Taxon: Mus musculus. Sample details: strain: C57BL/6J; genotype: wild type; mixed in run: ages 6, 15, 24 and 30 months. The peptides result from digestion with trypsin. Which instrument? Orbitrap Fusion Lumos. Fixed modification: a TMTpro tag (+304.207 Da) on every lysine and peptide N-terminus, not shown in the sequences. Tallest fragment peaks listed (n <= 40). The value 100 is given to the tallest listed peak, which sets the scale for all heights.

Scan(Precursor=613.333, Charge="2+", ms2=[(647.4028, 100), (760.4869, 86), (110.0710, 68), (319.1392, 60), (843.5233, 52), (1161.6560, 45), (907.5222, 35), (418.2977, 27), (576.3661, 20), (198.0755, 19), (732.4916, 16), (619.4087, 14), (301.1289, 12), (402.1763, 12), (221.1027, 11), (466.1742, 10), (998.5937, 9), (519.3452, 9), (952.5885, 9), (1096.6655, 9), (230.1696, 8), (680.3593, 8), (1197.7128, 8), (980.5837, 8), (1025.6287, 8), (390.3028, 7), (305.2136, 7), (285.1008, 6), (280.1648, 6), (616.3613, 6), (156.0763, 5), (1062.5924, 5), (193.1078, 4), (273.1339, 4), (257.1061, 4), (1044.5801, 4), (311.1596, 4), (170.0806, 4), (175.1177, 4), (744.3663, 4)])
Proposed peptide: LTGAIM(ox)HY
P(correct): 0.99
Modified residues: oxidation on M6
Molecular formula: C49[13C]7H89N11[15N]2O15S
Intensity explained: 76%
Protein match: Myosin-6 (Myh6, Q02566)
Position in protein: 353-360
Organism: Mus musculus
Residues whose order the peaks leave open: none
Fragment matches:
319.1392 y2 +HY
466.1742 y3 +M(ox)
418.2977 b1 +L
519.3452 b2 +T
576.3661 b3 +G
647.4028 b4 +A
760.4869 b5 +I
907.5222 b6 +M(ox)
1044.5801 b7 +H
301.1289 y2-H2O
402.1763 y3-CH4SO
744.3663 y7-CH4SO
843.5233 b6-CH4SO
980.5837 b7-CH4SO
390.3028 a1
619.4087 a4
732.4916 a5
257.1061 internal M(ox)H-CO
285.1008 internal M(ox)H
110.0710 imm H
305.2136 tag ion